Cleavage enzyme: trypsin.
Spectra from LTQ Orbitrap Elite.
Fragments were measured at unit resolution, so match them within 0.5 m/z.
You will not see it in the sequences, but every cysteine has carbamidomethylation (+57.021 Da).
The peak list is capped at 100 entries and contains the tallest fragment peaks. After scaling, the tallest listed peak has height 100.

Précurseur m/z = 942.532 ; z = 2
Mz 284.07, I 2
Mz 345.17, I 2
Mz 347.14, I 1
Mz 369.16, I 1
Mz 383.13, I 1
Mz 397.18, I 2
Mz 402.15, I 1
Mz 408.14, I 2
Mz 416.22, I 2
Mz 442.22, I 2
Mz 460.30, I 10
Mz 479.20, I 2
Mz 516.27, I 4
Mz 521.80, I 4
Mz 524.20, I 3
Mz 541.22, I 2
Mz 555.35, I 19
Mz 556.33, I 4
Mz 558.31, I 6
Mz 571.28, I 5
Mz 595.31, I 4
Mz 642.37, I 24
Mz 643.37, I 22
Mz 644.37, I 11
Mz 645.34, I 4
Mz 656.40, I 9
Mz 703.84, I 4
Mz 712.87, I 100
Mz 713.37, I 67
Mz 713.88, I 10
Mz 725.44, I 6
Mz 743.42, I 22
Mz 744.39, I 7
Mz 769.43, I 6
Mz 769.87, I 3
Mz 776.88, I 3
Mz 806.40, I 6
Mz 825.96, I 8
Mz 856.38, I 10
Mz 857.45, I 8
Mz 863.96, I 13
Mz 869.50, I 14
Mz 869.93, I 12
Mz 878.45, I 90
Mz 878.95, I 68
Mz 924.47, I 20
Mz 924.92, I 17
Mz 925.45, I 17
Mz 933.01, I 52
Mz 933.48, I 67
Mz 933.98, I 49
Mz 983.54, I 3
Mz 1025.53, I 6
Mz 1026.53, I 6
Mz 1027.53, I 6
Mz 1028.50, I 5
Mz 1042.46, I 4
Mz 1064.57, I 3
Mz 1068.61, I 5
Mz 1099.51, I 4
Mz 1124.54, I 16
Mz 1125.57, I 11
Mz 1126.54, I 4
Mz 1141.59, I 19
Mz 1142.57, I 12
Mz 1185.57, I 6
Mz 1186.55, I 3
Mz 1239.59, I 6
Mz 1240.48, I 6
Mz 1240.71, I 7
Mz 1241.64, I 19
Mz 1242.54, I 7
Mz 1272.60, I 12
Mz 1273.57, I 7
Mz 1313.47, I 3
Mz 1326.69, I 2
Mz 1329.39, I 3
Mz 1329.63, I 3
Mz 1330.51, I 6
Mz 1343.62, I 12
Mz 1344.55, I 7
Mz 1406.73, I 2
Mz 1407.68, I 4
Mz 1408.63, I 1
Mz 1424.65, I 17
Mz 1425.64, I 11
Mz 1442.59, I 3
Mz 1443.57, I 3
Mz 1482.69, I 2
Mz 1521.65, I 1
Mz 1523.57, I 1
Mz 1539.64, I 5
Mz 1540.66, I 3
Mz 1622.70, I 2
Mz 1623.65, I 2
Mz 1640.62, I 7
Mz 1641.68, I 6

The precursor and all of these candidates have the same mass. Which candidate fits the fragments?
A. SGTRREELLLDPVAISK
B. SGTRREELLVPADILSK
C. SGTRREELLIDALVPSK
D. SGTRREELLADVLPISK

B, i.e. SGTRREELLVPADILSK. How many b and y ions match? 11 for A, 17 for B, 9 for C and 12 for D.

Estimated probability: 99%
Ion assignments:
m/z 347.14: y3+
m/z 402.15: b4+
m/z 460.30: y4+
m/z 541.22: b5-NH3+
m/z 712.87: b13++
m/z 725.44: y7-H2O+
m/z 743.42: y7+
m/z 744.39: y7+ isotope
m/z 869.50: b16++
m/z 933.48: precursor-H2O++
m/z 1025.53: b9-NH3+
m/z 1042.46: b9+
m/z 1068.61: y10+
m/z 1124.54: b10-NH3+
m/z 1125.57: b10-NH3+ isotope
m/z 1141.59: b10+
m/z 1142.57: b10+ isotope
m/z 1326.69: y12+
m/z 1406.73: b13-H2O+
m/z 1407.68: b13-NH3+
m/z 1408.63: b13-NH3+ isotope
m/z 1424.65: b13+
m/z 1425.64: b13+ isotope